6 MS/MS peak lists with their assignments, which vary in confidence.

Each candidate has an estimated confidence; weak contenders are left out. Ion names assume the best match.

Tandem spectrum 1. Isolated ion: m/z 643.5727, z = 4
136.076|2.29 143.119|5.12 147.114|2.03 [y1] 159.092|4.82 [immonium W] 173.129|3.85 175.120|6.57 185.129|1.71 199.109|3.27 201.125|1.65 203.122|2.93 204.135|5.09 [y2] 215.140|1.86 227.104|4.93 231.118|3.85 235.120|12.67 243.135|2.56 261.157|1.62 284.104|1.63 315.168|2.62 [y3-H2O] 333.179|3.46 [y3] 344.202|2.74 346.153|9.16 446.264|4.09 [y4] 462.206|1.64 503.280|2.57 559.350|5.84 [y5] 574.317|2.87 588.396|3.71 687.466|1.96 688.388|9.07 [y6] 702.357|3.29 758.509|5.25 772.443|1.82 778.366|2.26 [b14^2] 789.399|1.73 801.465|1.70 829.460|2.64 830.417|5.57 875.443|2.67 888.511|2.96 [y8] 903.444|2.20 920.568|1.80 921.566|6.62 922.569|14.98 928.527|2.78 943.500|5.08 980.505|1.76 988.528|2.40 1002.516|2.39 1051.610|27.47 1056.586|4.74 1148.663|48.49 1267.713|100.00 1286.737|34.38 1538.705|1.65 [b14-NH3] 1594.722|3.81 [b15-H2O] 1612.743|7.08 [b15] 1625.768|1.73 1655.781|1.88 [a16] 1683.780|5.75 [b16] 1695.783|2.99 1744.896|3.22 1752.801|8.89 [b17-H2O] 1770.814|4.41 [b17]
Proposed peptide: (+57.02)-WNTEDKVSHVSTGGGASLELLEGK
Confidence: 0.15
Runners-up: WNTEDK(+57.02)VSHVSTGGGASLELLEGK [0.10]; WNTEDKVSH(+57.02)VSTGGGASLELLEGK [0.10]; another sequence or form [0.65]

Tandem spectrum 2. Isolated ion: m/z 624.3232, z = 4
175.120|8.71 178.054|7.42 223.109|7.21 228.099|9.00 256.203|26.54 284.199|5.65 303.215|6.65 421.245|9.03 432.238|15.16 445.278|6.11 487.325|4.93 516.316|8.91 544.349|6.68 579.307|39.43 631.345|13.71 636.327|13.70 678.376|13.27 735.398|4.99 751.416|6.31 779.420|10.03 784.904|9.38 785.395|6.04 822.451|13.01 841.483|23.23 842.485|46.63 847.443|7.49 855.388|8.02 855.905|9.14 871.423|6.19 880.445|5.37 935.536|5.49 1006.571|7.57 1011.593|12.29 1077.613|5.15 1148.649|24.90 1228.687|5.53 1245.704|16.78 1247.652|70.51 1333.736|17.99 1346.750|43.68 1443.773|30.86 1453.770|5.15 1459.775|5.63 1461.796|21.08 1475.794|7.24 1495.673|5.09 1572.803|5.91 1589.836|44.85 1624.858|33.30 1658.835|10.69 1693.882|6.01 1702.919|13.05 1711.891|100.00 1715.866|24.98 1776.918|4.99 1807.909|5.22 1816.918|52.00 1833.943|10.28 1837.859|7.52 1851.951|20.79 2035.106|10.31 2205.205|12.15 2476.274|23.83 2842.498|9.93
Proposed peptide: unknown

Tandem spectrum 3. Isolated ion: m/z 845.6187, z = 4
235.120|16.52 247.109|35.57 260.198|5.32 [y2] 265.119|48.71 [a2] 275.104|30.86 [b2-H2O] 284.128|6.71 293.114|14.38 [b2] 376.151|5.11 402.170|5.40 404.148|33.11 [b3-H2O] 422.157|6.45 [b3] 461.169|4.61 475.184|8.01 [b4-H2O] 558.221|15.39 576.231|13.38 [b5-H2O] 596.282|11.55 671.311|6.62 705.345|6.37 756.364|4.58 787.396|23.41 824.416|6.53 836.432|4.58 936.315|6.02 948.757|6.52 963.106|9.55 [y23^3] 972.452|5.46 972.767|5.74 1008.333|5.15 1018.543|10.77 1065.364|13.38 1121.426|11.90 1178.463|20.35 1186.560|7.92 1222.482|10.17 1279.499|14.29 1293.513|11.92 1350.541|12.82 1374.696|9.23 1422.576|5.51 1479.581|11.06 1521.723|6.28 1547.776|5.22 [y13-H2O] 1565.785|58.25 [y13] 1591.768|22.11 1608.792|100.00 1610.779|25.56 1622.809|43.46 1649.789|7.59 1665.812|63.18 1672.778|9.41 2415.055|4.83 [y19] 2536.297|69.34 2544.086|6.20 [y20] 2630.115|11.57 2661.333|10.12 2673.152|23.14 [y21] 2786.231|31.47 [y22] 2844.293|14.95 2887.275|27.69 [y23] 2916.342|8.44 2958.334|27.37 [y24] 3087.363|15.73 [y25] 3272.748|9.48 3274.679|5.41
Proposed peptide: EYEATLEEC(+57.02)C(+57.02)AK(+100.02)DDPHAC(+57.02)YSTVFDKLK
Confidence: 0.25
Runners-up: another sequence or form [0.75]

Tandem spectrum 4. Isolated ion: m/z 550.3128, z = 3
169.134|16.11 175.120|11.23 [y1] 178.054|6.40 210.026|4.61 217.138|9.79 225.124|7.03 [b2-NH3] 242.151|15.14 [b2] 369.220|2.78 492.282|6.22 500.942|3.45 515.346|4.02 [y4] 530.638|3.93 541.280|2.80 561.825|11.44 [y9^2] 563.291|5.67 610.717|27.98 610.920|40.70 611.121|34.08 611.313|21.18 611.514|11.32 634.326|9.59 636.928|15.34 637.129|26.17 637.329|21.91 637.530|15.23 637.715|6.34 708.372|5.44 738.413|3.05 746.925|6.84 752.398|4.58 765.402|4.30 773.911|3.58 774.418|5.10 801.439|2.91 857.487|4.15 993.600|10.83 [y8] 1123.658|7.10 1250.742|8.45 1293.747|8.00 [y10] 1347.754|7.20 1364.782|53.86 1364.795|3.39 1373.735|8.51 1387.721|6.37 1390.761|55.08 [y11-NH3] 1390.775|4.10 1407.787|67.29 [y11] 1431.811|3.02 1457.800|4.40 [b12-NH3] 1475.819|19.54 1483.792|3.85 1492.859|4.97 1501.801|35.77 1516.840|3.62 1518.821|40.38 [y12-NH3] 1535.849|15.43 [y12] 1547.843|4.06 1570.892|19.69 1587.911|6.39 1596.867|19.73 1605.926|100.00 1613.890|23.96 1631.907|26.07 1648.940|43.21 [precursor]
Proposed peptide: LQNK(+43.01)EHVIEALRR
Confidence: 0.30
Runners-up: (+43.01)-LQNKEHVIEALRR [0.20]; another sequence or form [0.50]

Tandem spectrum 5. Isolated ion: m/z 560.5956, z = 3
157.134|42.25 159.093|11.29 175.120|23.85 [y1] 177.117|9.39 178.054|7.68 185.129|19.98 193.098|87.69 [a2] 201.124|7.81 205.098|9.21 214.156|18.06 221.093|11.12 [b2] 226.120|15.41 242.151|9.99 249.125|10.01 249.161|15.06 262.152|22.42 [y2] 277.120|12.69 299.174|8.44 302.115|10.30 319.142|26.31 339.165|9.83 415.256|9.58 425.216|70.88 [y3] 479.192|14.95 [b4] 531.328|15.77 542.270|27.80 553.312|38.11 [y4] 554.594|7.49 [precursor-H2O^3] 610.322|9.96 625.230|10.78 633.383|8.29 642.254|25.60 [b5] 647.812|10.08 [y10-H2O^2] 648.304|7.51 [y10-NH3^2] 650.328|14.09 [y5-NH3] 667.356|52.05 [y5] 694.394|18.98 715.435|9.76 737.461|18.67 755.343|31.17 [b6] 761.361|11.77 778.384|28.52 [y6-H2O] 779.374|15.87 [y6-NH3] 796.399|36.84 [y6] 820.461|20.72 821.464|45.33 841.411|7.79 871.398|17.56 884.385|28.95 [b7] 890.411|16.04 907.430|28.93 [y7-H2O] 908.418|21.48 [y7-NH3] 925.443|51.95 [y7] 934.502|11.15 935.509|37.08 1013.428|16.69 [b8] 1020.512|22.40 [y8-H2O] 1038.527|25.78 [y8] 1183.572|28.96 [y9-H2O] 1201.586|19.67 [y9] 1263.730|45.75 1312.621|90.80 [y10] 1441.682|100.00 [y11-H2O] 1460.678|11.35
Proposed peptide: GYFE(-18.01)YIEENKYSR
Confidence: 0.85
Runners-up: another sequence or form [0.15]
Mods: dehydration on E4; Formula: C78H106N18O24; Precursor error: +1.3 ppm; Matched intensity: 61%

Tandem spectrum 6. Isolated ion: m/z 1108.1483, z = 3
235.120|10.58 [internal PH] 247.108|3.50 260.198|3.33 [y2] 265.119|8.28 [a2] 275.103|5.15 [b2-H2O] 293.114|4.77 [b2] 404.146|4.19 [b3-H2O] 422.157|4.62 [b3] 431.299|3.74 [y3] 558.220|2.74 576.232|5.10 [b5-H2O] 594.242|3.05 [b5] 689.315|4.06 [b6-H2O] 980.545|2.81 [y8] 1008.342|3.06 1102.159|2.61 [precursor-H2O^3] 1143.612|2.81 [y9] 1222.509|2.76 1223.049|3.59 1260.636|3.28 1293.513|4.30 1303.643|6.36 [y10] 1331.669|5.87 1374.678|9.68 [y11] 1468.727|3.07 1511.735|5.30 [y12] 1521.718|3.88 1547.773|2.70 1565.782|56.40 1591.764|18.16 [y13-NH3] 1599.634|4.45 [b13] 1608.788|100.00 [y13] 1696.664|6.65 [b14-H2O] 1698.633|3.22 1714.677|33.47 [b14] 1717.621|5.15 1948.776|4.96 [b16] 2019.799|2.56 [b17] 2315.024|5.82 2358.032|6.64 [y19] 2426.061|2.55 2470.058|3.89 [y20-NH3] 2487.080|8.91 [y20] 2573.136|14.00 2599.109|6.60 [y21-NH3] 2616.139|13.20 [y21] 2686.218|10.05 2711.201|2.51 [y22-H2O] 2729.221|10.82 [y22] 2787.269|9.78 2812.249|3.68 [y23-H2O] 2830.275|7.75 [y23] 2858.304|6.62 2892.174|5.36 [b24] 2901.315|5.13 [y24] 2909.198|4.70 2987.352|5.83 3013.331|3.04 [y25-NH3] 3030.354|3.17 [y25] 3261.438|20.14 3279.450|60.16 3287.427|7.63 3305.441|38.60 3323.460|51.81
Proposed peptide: EYEATLEEC(+57.02)C(+57.02)AKDDPHAC(+57.02)YSTVFDK(+43.01)LK
Confidence: 0.90
Runners-up: nothing close
Mods: carbamidomethylation on C9, carbamidomethylation on C10, carbamidomethylation on C18 and carbamylation on K25; Formula: C141H212N36O51S3; Precursor error: -1.0 ppm; Matched intensity: 50%

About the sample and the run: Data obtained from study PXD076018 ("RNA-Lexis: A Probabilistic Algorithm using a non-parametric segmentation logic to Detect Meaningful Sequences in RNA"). The sample originates from Homo sapiens. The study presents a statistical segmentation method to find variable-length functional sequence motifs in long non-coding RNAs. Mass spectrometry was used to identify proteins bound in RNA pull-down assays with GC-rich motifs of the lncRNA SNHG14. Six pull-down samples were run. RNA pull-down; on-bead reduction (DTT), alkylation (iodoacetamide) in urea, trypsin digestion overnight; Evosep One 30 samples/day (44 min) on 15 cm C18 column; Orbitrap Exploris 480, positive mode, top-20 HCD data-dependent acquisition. The proteins underwent trypsin digestion. Spectrometer: Orbitrap Exploris 480. Charge deconvolution was applied to those fragments whose charge was readable.